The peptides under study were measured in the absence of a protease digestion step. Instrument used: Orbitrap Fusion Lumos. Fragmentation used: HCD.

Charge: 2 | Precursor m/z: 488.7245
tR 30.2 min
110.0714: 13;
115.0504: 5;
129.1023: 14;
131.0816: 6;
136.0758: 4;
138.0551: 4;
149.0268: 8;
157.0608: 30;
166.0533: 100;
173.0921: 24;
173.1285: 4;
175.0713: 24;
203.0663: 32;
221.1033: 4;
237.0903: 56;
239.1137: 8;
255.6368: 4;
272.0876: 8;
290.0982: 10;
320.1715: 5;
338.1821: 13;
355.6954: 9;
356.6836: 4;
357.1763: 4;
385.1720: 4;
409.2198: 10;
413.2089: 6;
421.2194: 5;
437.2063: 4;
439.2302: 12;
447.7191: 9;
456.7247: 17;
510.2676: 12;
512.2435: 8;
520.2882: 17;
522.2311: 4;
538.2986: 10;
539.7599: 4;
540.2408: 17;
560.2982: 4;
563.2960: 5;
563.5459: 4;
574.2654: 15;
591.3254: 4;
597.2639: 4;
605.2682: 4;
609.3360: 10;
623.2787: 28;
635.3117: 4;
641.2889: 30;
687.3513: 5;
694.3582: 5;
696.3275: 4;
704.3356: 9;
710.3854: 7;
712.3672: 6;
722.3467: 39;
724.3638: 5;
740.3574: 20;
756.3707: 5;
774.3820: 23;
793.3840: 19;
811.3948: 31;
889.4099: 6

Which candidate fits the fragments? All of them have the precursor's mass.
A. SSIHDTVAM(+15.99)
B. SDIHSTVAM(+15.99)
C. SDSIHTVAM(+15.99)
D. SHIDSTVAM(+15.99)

C, peptide SDSIHTVAM(+15.99). Tally of matched b and y ions: 9 for A, 10 for B, 13 for C and 9 for D.

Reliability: 99%
Explained peaks: 166.0533 = y1 +M(+15.99), 237.0903 = y2 +A, 437.2063 = y4 +TV, 574.2654 = y5 +H, 687.3513 = y6 +I, 774.3820 = y7 +S, 889.4099 = y8 +D, 203.0663 = b2 +SD, 290.0982 = b3 +S, 540.2408 = b5 +IH, 641.2889 = b6 +T, 740.3574 = b7 +V, 811.3948 = b8 +A, 173.0921 = y2-64, 510.2676 = y5-64, 710.3854 = y7-64, 756.3707 = y7-18, 272.0876 = b3-18, 385.1720 = b4-18, 522.2311 = b5-18, 623.2787 = b6-18, 722.3467 = b7-18, 793.3840 = b8-18, 175.0713 = a2, 512.2435 = a5, 712.3672 = a7, 456.7247 = p-64^2, 221.1033 = HT-18 internal, 239.1137 = HT internal, 320.1715 = SIH-18 internal, 338.1821 = SIH internal, 409.2198 = HTVA internal, 439.2302 = SIHT internal, 110.0714 = imm. H